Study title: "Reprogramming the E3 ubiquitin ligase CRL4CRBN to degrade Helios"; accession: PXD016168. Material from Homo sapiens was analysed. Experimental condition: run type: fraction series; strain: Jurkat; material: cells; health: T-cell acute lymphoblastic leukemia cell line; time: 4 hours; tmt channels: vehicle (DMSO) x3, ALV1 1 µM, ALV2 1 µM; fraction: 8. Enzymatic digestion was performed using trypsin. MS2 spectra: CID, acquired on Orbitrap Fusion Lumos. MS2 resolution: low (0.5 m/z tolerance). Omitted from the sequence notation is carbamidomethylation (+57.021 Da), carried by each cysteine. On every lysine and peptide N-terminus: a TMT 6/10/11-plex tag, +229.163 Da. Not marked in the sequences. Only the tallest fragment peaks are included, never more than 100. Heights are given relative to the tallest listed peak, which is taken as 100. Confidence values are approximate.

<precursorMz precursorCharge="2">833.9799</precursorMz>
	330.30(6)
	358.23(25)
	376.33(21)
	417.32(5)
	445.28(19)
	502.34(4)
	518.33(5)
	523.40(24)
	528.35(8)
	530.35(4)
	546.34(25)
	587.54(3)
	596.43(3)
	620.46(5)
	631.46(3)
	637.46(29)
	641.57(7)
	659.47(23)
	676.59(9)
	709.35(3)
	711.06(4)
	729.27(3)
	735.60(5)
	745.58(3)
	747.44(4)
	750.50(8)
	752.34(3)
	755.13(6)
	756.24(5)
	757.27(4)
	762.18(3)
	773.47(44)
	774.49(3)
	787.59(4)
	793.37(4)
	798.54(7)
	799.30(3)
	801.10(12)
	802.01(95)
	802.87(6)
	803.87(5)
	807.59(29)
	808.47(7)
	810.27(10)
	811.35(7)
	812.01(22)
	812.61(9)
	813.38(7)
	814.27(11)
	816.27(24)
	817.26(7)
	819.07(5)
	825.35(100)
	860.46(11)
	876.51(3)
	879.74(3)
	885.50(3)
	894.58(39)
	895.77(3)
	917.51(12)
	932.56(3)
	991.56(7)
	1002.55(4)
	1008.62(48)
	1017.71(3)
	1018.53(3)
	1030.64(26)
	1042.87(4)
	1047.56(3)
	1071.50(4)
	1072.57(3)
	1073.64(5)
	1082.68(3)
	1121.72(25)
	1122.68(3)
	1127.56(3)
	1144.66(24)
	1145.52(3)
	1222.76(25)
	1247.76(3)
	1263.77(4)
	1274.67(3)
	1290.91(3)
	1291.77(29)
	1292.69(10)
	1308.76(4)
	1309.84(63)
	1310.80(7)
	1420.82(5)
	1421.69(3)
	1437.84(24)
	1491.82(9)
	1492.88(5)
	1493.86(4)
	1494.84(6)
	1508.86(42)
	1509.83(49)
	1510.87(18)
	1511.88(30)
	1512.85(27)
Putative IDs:
1) QSTLNSGLNFK (prob. 99%)
Modifications: only the fixed ones
Elemental formula: C68[13C]8H125N17[15N]2O22
Mass error: -0.2 ppm
Explained intensity: 56%
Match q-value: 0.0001
From protein: AT-rich interactive domain-containing protein 5B (ARID5B, Q14865)
Position in protein: 148-158
Assigned peaks:
* 330.30 = a1
* 358.23 = b1
* 376.33 = y1
* 417.32 = a2
* 445.28 = b2
* 518.33 = a3
* 523.40 = y2
* 528.35 = b3-18
* 546.34 = b3
* 620.46 = y3-17
* 631.46 = a4
* 637.46 = y3
* 641.57 = b4-18
* 659.47 = b4
* 750.50 = y4
* 773.47 = b5
* 774.49 = b5 isotope
* 807.59 = y5
* 808.47 = y5 isotope
* 825.35 = precursor-18^2+
* 860.46 = b6
* 876.51 = y6-18
* 894.58 = y6
* 895.77 = y6 isotope
* 917.51 = b7
* 991.56 = y7-17
* 1008.62 = y7
* 1030.64 = b8
* 1121.72 = y8
* 1122.68 = y8 isotope
* 1127.56 = b9-17
* 1144.66 = b9
* 1145.52 = b9 isotope
* 1222.76 = y9
* 1263.77 = a10
* 1274.67 = b10-17
* 1291.77 = b10
* 1292.69 = b10 isotope
* 1309.84 = y10
* 1310.80 = y10 isotope